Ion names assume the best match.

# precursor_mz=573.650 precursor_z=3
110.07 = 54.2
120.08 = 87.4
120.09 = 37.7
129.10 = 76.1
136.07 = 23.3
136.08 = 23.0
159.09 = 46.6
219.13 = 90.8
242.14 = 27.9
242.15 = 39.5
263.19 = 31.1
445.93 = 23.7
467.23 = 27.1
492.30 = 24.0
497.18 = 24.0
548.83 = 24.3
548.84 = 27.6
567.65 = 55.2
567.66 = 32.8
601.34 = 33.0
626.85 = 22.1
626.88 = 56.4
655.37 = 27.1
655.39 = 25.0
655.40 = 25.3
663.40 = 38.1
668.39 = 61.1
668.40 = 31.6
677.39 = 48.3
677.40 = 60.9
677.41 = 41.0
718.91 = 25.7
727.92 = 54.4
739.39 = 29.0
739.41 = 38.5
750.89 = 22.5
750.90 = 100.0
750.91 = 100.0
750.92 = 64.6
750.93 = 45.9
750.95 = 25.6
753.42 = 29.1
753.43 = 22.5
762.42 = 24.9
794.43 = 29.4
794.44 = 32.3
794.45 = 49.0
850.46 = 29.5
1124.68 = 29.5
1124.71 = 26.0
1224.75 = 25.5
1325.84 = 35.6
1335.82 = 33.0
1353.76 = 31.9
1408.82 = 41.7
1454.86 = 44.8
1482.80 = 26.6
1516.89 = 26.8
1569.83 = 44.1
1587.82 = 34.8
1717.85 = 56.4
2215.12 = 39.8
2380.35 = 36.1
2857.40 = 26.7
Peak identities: 120.08: imm. F, 219.13: y2, 242.15: b2, 567.65: prec-H2O³⁺, 626.88: b11²⁺, 668.39: b12-H2O²⁺, 677.39: b12²⁺, 739.41: y13²⁺, 750.91: b13²⁺, 794.43: b14²⁺, 1124.68: b10, 1353.76: b12, 1482.80: b13-H2O, 1569.83: b14-H2O, 1587.82: b14
Peptide call: IQPFRRAAAIQTM[+15.9949]SL [90%]
Modified residues: oxidation on M13
Elemental formula: C75H127N23O21S
Calculated mass: 1717.9298 Da
Matched intensity: 31%
Bonds covered: 6 of 14
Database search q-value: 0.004
Protein: Semaphorin-7A (SEMA7A, O75326)
Protein positions: 456-470
Neutral mass: 1717.928 Da

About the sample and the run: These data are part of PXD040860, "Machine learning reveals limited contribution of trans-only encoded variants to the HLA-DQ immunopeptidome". Organism: Homo sapiens. Experimental condition: run type: fraction series; strain: IHW09004; material: HLA-homozygous B lymphoblastoid cells; medium: RPMI with 15% fetal bovine serum and sodium pyruvate; extract: HLA-DQ-bound peptides (SPVL3 antibody affinity eluate); fraction: RP-HPLC fraction 22. Note that the peptides were measured with no protease digestion. Tandem mass spectra were obtained on TripleTOF 5600.